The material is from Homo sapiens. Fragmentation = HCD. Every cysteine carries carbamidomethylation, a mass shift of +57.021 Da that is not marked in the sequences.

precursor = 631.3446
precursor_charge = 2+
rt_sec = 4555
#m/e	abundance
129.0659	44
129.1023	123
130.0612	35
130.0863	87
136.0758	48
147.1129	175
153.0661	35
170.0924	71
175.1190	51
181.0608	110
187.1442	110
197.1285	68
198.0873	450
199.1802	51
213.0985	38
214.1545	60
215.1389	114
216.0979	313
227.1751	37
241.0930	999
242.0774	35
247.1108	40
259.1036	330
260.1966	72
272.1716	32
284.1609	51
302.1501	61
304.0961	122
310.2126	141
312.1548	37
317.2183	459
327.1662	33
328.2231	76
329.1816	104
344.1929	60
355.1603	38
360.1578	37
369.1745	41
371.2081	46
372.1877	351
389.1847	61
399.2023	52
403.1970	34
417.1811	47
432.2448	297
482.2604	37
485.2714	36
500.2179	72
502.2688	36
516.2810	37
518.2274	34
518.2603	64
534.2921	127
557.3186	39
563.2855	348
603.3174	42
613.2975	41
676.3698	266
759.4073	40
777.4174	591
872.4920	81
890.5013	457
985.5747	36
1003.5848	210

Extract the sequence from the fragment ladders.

The 2+ precursor ion, m/z 631.3446, has neutral mass 1260.675 Da.

y series, C-terminal residue first, counted from water plus a proton (19.018):
y1 147.1129: +128.0951 = K
y2 260.1966: +113.0837 = L/I
y3 317.2183: +57.0217 = G
y4 432.2448: +115.0265 = D
y5 563.2855: +131.0407 = M
y6 676.3698: +113.0843 = L/I
y7 777.4174: +101.0476 = T
y8 890.5013: +113.0839 = L/I
y9 1003.5848: +113.0835 = L/I
Intact peptide (MH+) less the final y ion: 258.10 = maybe E + E

In the b series, reading runs from the N-terminus and begins at a proton (1.007):
b2 259.1036: +258.0963 = maybe E + E
b3 372.1877: +113.0841 = L/I
b4 485.2714: +113.0837 = L/I

Partial sequence: [gap 258.0963]LLTLMDGLK. L = Leu or Ile.

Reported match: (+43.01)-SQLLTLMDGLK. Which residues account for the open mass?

258.0963 Da is (+43.01)-SQ, whose residues add up to 258.096.
Its calculated mass is 1260.675 Da, and the precursor gives 1260.675.

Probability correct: 99%
Fragment assignments: 129.10 (y1-H2O), 130.09 (y1-NH3), 147.11 (y1), 187.14 (int(LT-CO)), 197.13 (int(LT-H2O)), 199.18 (int(LL-CO)), 215.14 (int(LT)), 227.18 (int(LL)), 241.09 (b2-H2O), 242.08 (b2-NH3), 259.10 (b2), 260.20 (y2), 304.10 (int(MDG)), 310.21 (int(LLT-H2O)), 317.22 (y3), 328.22 (int(LLT)), 344.19 (a3), 355.16 (b3-NH3), 360.16 (int(LMD)), 372.19 (b3), 417.18 (int(LMDG)), 432.24 (y4), 485.27 (b4), 557.32 (y10-H2O 2+), 563.29 (y5), 676.37 (y6), 759.41 (y7-H2O), 777.42 (y7), 872.49 (y8-H2O), 890.50 (y8), 985.57 (y9-H2O), 1003.58 (y9)